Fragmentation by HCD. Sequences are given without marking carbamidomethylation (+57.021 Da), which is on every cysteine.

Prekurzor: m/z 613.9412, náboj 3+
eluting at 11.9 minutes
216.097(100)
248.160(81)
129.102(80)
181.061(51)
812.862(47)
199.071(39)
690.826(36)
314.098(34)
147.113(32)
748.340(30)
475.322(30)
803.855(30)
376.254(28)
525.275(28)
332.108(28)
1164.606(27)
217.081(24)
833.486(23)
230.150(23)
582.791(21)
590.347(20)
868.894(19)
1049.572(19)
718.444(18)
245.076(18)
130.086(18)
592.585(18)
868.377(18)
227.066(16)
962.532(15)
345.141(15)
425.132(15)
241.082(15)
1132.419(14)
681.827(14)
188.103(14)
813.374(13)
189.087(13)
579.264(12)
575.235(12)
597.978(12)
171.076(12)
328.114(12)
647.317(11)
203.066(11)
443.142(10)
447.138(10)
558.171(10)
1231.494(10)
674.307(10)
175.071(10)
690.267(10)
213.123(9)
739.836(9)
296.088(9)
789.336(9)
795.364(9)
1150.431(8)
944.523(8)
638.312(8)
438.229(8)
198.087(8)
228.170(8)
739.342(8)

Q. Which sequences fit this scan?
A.
  SQEDSEDSEDKDVKTK 0.99

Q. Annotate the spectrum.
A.
* 129.102 = y1-H2O
* 130.086 = y1-NH3
* 147.113 = y1
* 175.071 = int(DS-CO)
* 188.103 = a2
* 189.087 = int(SE-CO)
* 198.087 = b2-H2O
* 199.071 = b2-NH3
* 203.066 = int(DS)
* 216.097 = b2
* 217.081 = int(SE)
* 227.066 = int(ED-H2O)
* 228.170 = int(VK)
* 230.150 = y2-H2O
* 245.076 = int(ED)
* 248.160 = y2
* 314.098 = int(EDS-H2O)
* 328.114 = b3-NH3
* 332.108 = int(EDS)
* 345.141 = b3
* 376.254 = y3
* 443.142 = b4-NH3
* 447.138 = int(DSED)
* 475.322 = y4
* 525.275 = y9 2+
* 582.791 = y10 2+
* 590.347 = y5
* 647.317 = y11 2+
* 681.827 = y12-H2O 2+
* 690.826 = y12 2+
* 718.444 = y6
* 739.342 = y13-H2O 2+
* 748.340 = y13 2+
* 803.855 = y14-H2O 2+
* 812.862 = y14 2+
* 868.377 = y15-NH3 2+

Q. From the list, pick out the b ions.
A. b2 and b3.

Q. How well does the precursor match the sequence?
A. Calculated m/z: 613.9412; error: 0.0 ppm.

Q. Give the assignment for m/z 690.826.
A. Peak at m/z 690.826, assigned y12 2+: the last 12 residues (SEDSEDKDVKTK), charge 2+.

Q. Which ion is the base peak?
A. The ion at m/z 216.097 is b2, corresponding to the first 2 residues (SQ), charge 1+.